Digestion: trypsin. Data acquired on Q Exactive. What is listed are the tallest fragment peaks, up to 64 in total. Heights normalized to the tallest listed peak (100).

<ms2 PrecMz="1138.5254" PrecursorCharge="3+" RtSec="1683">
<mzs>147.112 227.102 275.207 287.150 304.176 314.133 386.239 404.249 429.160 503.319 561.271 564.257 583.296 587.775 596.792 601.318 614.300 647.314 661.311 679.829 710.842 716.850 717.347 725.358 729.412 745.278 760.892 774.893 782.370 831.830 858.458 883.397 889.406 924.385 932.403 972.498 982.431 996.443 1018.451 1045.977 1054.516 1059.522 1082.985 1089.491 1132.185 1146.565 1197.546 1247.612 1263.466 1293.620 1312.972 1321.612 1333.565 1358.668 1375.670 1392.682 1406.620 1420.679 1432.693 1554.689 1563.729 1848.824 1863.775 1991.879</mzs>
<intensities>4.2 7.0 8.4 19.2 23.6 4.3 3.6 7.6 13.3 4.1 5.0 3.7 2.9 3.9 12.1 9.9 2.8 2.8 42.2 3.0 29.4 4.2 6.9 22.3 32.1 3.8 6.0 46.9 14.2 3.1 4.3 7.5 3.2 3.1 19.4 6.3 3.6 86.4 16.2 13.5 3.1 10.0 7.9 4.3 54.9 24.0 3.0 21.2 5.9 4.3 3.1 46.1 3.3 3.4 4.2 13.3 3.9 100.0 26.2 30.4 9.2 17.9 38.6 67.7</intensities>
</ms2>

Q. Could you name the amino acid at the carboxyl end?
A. Lysine, K.

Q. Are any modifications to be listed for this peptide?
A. Yes, modified as follows: oxidation on M18.

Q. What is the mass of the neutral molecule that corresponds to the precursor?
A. In daltons, 3412.554, from (m/z − 1.00728) × 3.

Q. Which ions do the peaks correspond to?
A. y(1)+ at 147.112; y(2)+ at 275.207; y(3)+ at 404.249; y(4)+ at 503.319; y(6)+ at 729.412; y(7)+ at 858.458; y(8)+ at 972.498; y(9)+ at 1059.522; y(10)+ at 1146.565; y(30)+++ at 1089.491; b(2)+ at 304.176; b(10)++ at 561.271; b(11)++ at 596.792; b(12)+ at 1321.612; b(12)++ at 661.311; b(13)+ at 1420.679; b(13)++ at 710.842; b(17)+ at 1848.824; y(3)-H2O+ at 386.239; b(2)-NH3+ at 287.150; a(12)+ at 1293.620; a(13)+ at 1392.682; int. PE at 227.102; int. PES at 314.133; int. PESD at 429.160

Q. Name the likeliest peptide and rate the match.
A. FRPPPPQGDEAEVPESDM[Oxidation]GQSSSNEPEVEKK (confidence 90%)